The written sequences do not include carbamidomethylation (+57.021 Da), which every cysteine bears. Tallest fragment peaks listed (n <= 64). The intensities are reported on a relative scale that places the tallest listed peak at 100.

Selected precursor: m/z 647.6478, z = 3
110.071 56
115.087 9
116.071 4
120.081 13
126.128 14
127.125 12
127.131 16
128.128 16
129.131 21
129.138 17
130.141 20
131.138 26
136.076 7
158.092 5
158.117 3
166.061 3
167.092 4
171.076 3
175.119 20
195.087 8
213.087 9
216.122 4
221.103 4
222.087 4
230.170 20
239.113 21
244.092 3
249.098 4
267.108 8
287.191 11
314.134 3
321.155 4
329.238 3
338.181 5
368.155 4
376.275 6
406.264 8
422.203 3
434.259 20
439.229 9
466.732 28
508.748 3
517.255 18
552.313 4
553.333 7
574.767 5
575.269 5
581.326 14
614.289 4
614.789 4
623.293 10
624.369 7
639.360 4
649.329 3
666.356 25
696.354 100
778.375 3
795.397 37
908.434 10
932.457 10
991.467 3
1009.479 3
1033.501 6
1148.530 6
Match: TKGFFDPN[Deamidated]THENLTYR, probability 0.70; else TKGFFDPNTHENLTYR as its M+1 isotope, probability 0.20
A deamidated peptide is hard to tell from a heavier isotope of the unmodified one.
Protein: Plectin (PLEC, Q15149); Residues: 3646-3661; Species: Homo sapiens
Assignments, assuming the first:
175.119 y1 +R
338.181 y2 +Y
439.229 y3 +T
552.313 y4 +L
666.356 y5 +N
795.397 y6 +E
932.457 y7 +H
466.732 y7++
1033.501 y8 +T
517.255 y8++
1148.530 y9 +N[Deamidated]
574.767 y9++
623.293 y10++ +P
158.092 y1-NH3
321.155 y2-NH3
422.203 y3-NH3
649.329 y5-NH3
778.375 y6-NH3
614.289 y10-H2O++
314.134 int PN[Deamidated]T
368.155 int THE
110.071 immonium H
120.081 immonium F
136.076 immonium Y
575.269 y9++ M+1
614.789 y10-H2O++ M+1

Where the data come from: The sample was obtained from Homo sapiens. Recorded for this sample: strain: U1810; material: lung cancer cell line cells; time: 32 h after transfection; method: TMT-10plex, HiRIEF, Q Exactive. MS/MS fragmentation: HCD.